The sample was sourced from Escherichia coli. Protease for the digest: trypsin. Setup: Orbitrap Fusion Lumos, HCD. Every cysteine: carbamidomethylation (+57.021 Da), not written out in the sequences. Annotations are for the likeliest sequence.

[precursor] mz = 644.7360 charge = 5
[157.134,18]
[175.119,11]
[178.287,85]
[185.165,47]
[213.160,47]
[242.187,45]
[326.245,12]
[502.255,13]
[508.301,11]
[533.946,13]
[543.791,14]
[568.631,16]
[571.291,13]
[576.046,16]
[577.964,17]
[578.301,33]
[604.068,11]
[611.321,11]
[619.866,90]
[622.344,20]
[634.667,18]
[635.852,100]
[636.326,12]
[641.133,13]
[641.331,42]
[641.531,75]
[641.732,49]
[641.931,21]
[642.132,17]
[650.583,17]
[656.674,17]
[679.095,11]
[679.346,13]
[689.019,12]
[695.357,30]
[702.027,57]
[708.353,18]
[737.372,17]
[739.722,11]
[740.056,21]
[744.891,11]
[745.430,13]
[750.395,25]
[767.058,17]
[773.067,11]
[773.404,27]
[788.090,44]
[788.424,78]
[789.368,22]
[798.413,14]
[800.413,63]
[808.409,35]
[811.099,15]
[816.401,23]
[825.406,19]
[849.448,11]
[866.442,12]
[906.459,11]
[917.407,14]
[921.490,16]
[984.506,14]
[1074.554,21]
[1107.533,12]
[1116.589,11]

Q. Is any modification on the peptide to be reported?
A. No modification to report.

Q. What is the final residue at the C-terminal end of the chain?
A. R (arginine).

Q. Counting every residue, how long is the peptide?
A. 29 residues long.

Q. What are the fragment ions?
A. 175.119 is y1 | 508.301 is y4 | 622.344 is y5 | 737.372 is y6 | 808.409 is y7 | 921.490 is y8 | 578.301 is y10^2 | 695.357 is y12^2 | 744.891 is y13^2 | 702.027 is y19^3 | 739.722 is y20^3 | 773.404 is y21^3 | 811.099 is y22^3 | 789.368 is b7 | 502.255 is b9^2 | 1116.589 is b10 | 866.442 is b16^2 | 577.964 is b16^3 | 634.667 is b18^3 | 689.019 is b19^3 | 767.058 is b21^3 | 641.133 is prec-H2O^5 | 641.331 is prec-NH3^5 | 641.531 is prec-NH3^5 13C | 641.732 is prec-NH3^5 13C2 | 641.931 is prec-NH3^5 13C3 | 740.056 is y20^3 13C

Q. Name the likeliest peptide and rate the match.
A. RGSLTCNLTIHGVQGHVAYPHLADNPVHR
How sure: firm, 99%
Alternative assignments: none in contention

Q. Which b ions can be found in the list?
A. b7, b9, b10, b16, b18, b19 and b21.